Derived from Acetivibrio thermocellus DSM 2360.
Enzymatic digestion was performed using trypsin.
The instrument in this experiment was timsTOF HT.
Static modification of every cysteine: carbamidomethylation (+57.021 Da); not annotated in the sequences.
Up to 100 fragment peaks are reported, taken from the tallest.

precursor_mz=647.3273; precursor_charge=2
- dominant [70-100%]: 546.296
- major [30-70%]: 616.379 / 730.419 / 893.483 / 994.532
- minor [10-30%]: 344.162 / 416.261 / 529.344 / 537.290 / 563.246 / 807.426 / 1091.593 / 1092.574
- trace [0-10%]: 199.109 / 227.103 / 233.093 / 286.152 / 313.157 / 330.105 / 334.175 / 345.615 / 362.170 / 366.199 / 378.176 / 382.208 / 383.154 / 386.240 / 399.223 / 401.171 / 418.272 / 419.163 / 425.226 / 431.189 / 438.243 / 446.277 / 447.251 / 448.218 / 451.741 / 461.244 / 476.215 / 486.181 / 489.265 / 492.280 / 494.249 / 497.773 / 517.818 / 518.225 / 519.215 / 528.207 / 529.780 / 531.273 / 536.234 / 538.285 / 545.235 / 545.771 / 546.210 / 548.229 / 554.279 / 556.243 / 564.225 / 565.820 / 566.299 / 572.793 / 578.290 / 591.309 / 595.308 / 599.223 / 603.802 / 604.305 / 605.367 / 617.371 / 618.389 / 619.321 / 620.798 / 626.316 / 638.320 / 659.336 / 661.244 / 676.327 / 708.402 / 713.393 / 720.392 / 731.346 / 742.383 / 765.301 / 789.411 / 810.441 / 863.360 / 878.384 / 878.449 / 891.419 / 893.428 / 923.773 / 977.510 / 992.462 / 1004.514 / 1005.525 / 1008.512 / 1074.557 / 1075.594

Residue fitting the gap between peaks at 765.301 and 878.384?
With a residue mass of 113.084, leucine or isoleucine (L/I) matches the gap of 113.083.

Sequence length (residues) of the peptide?
11 residues long.

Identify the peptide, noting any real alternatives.
SDPTYNSILQR (confident)

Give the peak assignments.
y3 (416.261); y4 (529.344); y5 (616.379); y6 (730.419); y7 (893.483); y7²⁺ (447.251); y8 (994.532); y8²⁺ (497.773); y9 (1091.593); y9²⁺ (546.296); y10²⁺ (603.802); b4 (401.171); b5 (564.225); b7 (765.301); b8 (878.384); y2-NH3 (286.152); y6-NH3 (713.393); y7-H2O²⁺ (438.243); y8-NH3 (977.510); y8-NH3²⁺ (489.265); y9-NH3 (1074.557); y9-H2O²⁺ (537.290); b4-H2O (383.154); b5-H2O (546.210); b6-NH3 (661.244); a5 (536.234); p-H2O²⁺ (638.320); internal PT (199.109); internal PTY-H2O (344.162); internal PTY (362.170); internal PTYN (476.215); internal PTYNS (563.246); internal PTYNSI (676.327); y10²⁺ 13C (604.305)

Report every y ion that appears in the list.
y3, y4, y5, y6, y7, y8, y9 and y10.

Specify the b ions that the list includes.
b4, b5, b7 and b8.